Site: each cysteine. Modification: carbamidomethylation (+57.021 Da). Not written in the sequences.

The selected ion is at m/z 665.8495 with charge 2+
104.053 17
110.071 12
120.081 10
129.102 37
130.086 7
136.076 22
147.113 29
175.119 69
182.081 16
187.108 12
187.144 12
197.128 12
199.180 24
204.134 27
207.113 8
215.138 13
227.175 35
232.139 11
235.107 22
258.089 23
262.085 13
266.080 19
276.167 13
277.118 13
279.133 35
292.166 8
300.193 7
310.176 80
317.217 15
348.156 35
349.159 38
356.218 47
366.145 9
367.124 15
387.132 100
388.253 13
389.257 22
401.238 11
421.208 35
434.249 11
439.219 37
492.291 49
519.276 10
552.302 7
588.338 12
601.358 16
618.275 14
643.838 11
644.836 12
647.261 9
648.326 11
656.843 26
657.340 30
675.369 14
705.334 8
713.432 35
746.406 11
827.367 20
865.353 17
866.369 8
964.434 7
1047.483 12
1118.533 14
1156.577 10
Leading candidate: no reliable match

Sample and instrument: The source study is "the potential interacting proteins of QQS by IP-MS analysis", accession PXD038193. This sample is of Arabidopsis thaliana origin. Sample conditions: material: anthers; time: flower stage 12-15; genotype: QQS overexpression (35S:QQS-Flag); extract: anti-FLAG immunoprecipitation. Proteins were cut into peptides with trypsin. Setup: LTQ, HCD.